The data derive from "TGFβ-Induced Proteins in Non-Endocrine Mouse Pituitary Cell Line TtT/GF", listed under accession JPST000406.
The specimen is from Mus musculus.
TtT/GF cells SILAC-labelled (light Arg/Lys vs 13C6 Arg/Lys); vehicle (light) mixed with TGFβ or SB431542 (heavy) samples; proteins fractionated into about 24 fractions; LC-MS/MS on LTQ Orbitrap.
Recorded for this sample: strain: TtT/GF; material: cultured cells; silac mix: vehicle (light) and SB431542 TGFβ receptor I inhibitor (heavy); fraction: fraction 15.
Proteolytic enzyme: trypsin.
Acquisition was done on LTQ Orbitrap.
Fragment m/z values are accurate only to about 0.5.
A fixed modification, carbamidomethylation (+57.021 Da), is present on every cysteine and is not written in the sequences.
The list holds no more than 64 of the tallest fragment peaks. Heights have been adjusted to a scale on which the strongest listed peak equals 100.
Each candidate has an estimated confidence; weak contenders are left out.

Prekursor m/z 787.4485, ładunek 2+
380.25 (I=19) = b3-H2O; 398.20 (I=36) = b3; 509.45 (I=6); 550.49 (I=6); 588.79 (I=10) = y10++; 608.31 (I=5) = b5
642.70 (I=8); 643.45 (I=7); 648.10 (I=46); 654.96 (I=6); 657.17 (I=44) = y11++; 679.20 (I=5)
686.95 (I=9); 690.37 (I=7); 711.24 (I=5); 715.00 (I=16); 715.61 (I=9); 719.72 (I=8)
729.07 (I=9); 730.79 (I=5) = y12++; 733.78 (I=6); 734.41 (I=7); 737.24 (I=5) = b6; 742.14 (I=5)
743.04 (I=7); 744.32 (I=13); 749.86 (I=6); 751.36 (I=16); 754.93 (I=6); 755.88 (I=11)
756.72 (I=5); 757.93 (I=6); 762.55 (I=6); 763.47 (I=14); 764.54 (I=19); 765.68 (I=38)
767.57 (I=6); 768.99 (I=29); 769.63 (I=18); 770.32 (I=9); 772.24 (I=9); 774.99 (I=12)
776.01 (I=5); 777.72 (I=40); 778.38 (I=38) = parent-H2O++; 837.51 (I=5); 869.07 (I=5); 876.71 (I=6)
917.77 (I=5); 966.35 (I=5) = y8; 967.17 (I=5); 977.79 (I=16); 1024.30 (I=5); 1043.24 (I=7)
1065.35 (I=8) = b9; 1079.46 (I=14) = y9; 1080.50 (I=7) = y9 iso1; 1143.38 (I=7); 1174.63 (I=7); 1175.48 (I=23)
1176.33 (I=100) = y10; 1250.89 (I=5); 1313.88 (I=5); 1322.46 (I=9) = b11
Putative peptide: LFHPLEQSIWAVK[Label:13C(6)]
Conf.: 0.99
Modifications: a heavy SILAC label on K13
Molecular formula: C70[13C]6H114N18O18
Calculated mass: 1572.8760 Da
Intensity explained: 36%
Backbone bonds with an ion: 8 of 12
Organism: Mus musculus
Measured neutral mass: 1572.882 Da
Order not shown by the fragments: Q7-I9, W10-A11, V12-K13